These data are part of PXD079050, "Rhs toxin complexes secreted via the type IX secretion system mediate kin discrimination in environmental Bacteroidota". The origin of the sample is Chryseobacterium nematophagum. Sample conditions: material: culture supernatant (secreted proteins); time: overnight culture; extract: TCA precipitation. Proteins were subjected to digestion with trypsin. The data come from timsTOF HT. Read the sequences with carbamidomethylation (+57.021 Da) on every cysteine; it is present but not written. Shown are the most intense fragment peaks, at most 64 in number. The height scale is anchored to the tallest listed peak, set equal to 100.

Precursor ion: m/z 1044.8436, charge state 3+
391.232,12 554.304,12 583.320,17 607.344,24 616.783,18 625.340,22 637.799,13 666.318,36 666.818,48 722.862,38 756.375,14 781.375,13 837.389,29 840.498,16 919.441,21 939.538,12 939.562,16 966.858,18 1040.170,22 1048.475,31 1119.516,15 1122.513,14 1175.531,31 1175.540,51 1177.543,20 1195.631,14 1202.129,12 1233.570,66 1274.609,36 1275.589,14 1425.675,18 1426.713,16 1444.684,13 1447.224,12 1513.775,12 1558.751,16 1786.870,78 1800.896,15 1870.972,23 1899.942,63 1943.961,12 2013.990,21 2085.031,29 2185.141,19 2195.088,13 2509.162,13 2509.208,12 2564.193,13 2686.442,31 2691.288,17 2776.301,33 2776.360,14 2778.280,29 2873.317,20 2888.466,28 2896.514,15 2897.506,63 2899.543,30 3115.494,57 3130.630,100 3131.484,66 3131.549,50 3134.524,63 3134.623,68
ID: AM[+15.9949]TERDNIEVVGINDLINAEYMAYMLK (prob. 0.99)
PTMs: oxidation on M2
Elemental formula: C135H218N34O45S3
Theoretical neutral mass: 3131.4977 Da
Mass error: +3.6 ppm
Cleavages seen: 16 of 26
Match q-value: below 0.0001
Protein: Glyceraldehyde-3-phosphate dehydrogenase (gap, A0A3M7L5I1)
Organism: Chryseobacterium nematophagum
Order not shown by the fragments: A1-V10, L26-K27
What each peak is: 1786.870 is b16, 1233.570 is y10, 1899.942 is b17, 1175.540 is b10, 666.818 is b12 2+ iso1, 722.862 is b13 2+, 666.318 is b12 2+, 1274.609 is b11, 1048.475 is y8, 837.389 is b15 2+, 2085.031 is b19, 625.340 is y5, 919.441 is y7, 2013.990 is b18, 2873.317 is b25, 1426.713 is b13-H2O, 1558.751 is b14, 1119.516 is y9, 756.375 is y6, 637.799 is b11 2+, 1444.684 is b13, 391.232 is y3, 554.304 is y4